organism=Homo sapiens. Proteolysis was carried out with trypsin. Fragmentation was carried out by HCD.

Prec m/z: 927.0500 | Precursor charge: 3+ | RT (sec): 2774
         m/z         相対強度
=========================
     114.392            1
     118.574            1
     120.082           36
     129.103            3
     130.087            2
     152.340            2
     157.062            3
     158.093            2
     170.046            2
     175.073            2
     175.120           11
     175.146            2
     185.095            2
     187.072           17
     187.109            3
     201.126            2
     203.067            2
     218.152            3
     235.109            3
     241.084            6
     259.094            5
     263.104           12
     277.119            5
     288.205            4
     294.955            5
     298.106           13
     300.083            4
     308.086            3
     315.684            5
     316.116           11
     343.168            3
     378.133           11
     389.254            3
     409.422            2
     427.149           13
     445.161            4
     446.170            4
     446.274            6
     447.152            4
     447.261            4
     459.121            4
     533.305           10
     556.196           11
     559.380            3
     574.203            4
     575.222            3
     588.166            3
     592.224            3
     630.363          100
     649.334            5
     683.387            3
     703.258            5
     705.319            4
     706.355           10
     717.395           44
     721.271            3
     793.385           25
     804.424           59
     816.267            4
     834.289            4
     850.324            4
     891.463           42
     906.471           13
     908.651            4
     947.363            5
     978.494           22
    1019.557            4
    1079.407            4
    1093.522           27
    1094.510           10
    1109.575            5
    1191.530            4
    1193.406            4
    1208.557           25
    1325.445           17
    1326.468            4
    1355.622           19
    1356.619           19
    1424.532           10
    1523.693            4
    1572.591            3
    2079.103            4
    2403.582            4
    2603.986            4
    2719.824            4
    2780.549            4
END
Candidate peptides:
1) EEGEEFEDNMDVFDDSSSSPSGTLR | very high
Modifications: none | Theoretical neutral mass: 2778.1086 Da | Intensity explained: 75% | Residues the ladder does not order: D8-D11
Peak annotations:
175.120	y1
288.205	y2
389.254	y3
446.274	y4
533.305	y5
630.363	y6
315.684	y6 2+
717.395	y7
804.424	y8
891.463	y9
978.494	y10
1093.522	y11
1208.557	y12
1355.622	y13
259.094	b2
316.116	b3
445.161	b4
574.203	b5
721.271	b6
850.324	b7
1325.445	b11
1424.532	b12
158.093	y1-NH3
1191.530	y12-NH3
241.084	b2-H2O
298.106	b3-H2O
427.149	b4-H2O
556.196	b5-H2O
703.258	b6-H2O
1193.406	b10-NH3
157.062	SS-H2O internal
175.073	SS internal
185.095	SP internal
187.072	EG internal
203.067	DS internal
235.109	FD-CO internal
263.104	FD internal
277.119	EF internal
378.133	FDD internal
120.082	immonium F
1356.619	y13 iso1